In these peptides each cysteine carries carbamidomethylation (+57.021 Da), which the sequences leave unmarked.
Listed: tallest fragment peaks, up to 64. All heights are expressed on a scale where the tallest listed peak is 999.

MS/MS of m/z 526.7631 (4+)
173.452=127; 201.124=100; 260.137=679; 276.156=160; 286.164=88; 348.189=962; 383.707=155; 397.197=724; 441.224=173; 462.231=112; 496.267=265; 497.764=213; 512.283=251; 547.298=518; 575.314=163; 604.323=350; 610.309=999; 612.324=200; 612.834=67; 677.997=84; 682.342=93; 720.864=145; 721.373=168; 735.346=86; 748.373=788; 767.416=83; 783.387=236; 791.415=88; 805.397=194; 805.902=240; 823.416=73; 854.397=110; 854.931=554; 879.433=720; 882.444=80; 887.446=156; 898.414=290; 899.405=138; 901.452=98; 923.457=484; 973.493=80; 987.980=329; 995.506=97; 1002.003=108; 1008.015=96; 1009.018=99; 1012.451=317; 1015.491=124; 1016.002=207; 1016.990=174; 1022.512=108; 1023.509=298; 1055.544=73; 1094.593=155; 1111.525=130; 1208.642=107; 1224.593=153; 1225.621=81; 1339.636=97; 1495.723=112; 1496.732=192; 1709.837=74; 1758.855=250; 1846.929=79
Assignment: GATTNICYNVLDRNVHEK
Confidence: very high, 99%
PTMs: only the fixed ones
Molecular formula: C88H142N28O30S
Theoretical neutral mass: 2103.0167 Da
Precursor error: +3.1 ppm
Matched intensity: 77%
Backbone bonds with an ion: 15 of 17
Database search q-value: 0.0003
Annotated peaks:
173.452=127 (n/a); 201.124=100 (n/a); 260.137=679 (z2); 276.156=160 (y2); 286.164=88 (n/a); 348.189=962 (c4); 383.707=155 (z6^2); 397.197=724 (z3); 441.224=173 (z7^2); 462.231=112 (c5); 496.267=265 (z4); 497.764=213 (z8^2); 512.283=251 (y4); 547.298=518 (z9^2); 575.314=163 (c6); 604.323=350 (z10^2); 610.309=999 (z5); 612.324=200 (n/a); 612.834=67 (n/a); 677.997=84 (n/a); 682.342=93 (n/a); 720.864=145 (n/a); 721.373=168 (n/a); 735.346=86 (c7); 748.373=788 (c13^2); 767.416=83 (z6+H); 783.387=236 (n/a); 791.415=88 (n/a); 805.397=194 (c14^2); 805.902=240 (c14^2 iso1); 823.416=73 (n/a); 854.397=110 (n/a); 854.931=554 (c15^2); 879.433=720 (z14^2); 882.444=80 (z7+H); 887.446=156 (n/a); 898.414=290 (c8); 899.405=138 (n/a); 901.452=98 (n/a); 923.457=484 (c16^2); 973.493=80 (n/a); 987.980=329 (c17^2); 995.506=97 (n/a); 1002.003=108 (n/a); 1008.015=96 (n/a); 1009.018=99 (n/a); 1012.451=317 (c9); 1015.491=124 (n/a); 1016.002=207 (z17^2); 1016.990=174 (n/a); 1022.512=108 (n/a); 1023.509=298 (n/a); 1055.544=73 (n/a); 1094.593=155 (z9+H); 1111.525=130 (c10); 1208.642=107 (z10+H); 1224.593=153 (c11); 1225.621=81 (n/a); 1339.636=97 (c12); 1495.723=112 (c13); 1496.732=192 (c13 iso1); 1709.837=74 (n/a); 1758.855=250 (z14+H); 1846.929=79 (n/a)

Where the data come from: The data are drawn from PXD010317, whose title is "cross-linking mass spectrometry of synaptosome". The sample was taken from Mus musculus. The sample: run type: fraction series; strain: C57BL/6; material: cerebellum; extract: synaptosome fraction; treatment: DSSO cross-linking; fraction: SCX fraction 19. The digestion used trypsin. Instrument: LTQ Orbitrap Elite, ETD.